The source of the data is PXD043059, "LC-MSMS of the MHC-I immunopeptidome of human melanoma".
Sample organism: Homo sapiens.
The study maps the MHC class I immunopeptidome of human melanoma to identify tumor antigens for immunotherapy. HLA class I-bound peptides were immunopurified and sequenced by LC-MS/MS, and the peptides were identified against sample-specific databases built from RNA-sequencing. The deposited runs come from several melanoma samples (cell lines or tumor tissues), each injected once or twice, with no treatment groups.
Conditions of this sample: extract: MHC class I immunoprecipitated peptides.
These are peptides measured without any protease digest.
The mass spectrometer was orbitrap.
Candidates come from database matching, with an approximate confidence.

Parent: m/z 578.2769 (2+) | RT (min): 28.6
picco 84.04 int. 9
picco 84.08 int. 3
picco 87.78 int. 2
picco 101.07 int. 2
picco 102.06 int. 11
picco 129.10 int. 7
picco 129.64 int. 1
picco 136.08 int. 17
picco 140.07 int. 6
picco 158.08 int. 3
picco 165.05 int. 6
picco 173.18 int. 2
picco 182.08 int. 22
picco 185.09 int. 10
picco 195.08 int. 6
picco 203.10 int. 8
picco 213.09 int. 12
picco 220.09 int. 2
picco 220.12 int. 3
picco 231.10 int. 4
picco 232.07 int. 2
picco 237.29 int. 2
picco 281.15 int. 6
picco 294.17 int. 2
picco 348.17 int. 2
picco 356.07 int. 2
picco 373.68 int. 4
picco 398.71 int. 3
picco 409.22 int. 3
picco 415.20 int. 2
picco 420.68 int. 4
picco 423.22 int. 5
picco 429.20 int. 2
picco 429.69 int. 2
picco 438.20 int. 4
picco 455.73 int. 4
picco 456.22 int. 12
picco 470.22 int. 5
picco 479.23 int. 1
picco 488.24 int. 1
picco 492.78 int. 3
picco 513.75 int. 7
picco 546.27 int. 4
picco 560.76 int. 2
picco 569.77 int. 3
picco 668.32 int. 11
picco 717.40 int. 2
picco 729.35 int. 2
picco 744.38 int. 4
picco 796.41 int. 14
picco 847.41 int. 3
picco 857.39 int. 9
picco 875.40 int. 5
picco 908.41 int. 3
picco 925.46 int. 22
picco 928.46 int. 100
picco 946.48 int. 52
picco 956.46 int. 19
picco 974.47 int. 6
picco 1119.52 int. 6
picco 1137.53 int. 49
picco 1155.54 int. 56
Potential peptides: {"ETEKRCQVY": "confident, 99%"}
Modifications: none
Formula: C48H78N14O17S
Protein: Putative pre-mRNA-splicing factor ATP-dependent RNA helicase DHX32 (DHX32, Q7L7V1)
Protein positions: 324-332
Species: Homo sapiens
Residues the ladder does not order: R5-Q7
Matched peaks: 84.04 = immonium E-18, 84.08 = immonium K-17, 101.07 = immonium Q, 102.06 = a1, 136.08 = immonium Y, 182.08 = y1, 203.10 = a2, 213.09 = b2-18, 231.10 = b2, 281.15 = y2, 398.71 = y6^2, 429.20 = b7-18^2, 429.69 = b7-17^2, 438.20 = b7^2, 470.22 = b4-18, 479.23 = b8-17^2, 488.24 = b4, 513.75 = y8^2, 569.77 = precursor-17^2, 668.32 = y5, 796.41 = y6, 857.39 = b7-18, 875.40 = b7, 925.46 = y7, 946.48 = a8, 956.46 = b8-18, 974.47 = b8, 1155.54 = precursor